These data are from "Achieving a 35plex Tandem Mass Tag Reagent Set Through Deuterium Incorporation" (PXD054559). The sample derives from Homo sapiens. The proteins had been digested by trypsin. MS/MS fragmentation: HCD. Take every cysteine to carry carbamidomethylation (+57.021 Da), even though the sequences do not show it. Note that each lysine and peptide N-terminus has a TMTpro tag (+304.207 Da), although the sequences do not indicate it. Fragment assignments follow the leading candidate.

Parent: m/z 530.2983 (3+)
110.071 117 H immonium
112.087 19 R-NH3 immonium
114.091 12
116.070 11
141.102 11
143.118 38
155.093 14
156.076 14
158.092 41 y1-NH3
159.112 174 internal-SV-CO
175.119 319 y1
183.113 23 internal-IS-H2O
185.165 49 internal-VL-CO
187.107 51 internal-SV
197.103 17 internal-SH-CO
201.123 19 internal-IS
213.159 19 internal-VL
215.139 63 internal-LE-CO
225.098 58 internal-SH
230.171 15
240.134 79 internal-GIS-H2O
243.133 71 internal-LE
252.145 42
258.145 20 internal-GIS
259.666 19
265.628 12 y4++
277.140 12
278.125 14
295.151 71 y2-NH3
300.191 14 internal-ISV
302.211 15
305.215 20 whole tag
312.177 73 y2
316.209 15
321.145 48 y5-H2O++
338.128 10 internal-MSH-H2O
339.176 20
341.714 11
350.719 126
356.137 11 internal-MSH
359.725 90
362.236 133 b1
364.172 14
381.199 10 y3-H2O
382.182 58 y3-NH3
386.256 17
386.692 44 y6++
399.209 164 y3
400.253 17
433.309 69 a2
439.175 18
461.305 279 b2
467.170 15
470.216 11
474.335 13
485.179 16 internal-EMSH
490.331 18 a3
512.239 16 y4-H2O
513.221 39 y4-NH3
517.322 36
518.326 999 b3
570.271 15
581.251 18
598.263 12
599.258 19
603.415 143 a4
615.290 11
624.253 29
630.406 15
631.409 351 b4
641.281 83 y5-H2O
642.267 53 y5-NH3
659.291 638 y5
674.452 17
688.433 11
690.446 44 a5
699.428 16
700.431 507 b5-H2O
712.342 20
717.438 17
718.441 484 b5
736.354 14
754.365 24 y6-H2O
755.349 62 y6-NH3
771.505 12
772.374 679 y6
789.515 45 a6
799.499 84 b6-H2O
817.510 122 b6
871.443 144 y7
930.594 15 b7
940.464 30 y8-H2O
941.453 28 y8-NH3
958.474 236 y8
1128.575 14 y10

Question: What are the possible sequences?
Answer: GVGISVLEMSHR
How sure: confident

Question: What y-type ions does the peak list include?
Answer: y1, y2, y3, y4, y5, y6, y7, y8 and y10.

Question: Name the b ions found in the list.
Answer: b1, b2, b3, b4, b5, b6 and b7.